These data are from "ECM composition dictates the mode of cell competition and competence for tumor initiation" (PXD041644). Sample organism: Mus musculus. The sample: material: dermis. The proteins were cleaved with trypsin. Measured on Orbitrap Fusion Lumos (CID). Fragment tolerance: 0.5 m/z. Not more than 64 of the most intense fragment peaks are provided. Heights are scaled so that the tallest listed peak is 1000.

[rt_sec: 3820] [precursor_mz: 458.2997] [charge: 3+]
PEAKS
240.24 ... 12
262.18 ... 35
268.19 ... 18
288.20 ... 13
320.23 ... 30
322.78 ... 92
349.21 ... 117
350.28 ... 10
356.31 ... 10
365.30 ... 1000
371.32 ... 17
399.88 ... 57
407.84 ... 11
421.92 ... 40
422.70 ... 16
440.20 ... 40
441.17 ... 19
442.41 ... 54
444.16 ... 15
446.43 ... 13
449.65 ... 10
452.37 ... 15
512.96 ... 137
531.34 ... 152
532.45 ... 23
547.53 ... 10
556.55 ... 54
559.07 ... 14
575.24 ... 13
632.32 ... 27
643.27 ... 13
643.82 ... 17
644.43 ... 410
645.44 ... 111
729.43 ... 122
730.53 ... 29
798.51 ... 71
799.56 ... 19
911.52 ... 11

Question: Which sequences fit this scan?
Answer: [TMTpro]-LILPGLISSR [99%]

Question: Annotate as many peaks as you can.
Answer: 262.18 = y2, 349.21 = y3, 632.32 = y6, 729.43 = y7, 365.30 = y7^2, 421.92 = y8^2, 531.34 = b2, 644.43 = b3, 322.78 = b3^2, 798.51 = b5, 399.88 = b5^2, 512.96 = b7^2, 556.55 = b8^2, 350.28 = y3 13C, 532.45 = b2 13C, 645.44 = b3 13C, 730.53 = y7 13C, 799.56 = b5 13C

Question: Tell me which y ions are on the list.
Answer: y2, y3, y6, y7 and y8.

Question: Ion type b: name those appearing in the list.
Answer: b2, b3, b5, b7 and b8.